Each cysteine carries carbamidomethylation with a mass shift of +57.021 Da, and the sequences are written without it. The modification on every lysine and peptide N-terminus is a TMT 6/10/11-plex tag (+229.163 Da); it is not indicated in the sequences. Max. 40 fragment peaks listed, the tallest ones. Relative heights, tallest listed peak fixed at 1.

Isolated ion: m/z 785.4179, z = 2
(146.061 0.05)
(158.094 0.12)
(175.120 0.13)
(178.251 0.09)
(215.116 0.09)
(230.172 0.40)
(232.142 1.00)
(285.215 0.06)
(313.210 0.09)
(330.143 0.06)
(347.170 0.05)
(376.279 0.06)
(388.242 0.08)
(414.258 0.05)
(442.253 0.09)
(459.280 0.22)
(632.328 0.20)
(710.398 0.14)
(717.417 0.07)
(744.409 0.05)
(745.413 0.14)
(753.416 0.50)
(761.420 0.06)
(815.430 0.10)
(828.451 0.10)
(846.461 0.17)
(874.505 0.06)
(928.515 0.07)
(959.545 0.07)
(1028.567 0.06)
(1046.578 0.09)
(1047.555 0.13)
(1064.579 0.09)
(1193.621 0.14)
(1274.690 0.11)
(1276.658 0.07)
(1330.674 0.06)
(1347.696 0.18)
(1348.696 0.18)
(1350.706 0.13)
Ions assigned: {"y1-17": 158.094, "y1": 175.120, "y2-17": 215.116, "cleaved tag": 230.172, "y2": 232.142, "y3-17": 330.143, "y3": 347.170, "b2-64": 442.253, "b3-64": 632.328, "b4-64": 745.413, "precursor-64^2": 753.416, "y7": 761.420, "b5-64": 846.461, "y8": 874.505, "b6-64": 959.545, "y9-18": 1046.578, "y9-17": 1047.555, "y9": 1064.579, "y10": 1193.621, "b9-64": 1274.690}
ID: M(ox)EW(kyn)LTLSIDGR 90%
PTMs: oxidation on M1 and oxidation to kynurenine on W3 | Mass error: +9.0 ppm | Share of listed intensity explained: 66% | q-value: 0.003 | Protein's organism: Desulfitobacterium hafniense | Neutral mass: 1568.821 Da | Stretches of unproven order: T5-I8

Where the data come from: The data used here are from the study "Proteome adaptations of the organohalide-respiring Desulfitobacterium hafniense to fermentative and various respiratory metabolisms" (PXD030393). The sample derives from Desulfitobacterium hafniense DCB-2. Recorded for this sample: strain: DCB-2; material: cells; extract: OFF-Gel peptide fraction; fraction: 01. Digestion was done with trypsin. Instrument: Orbitrap Fusion Lumos (fragmentation by HCD).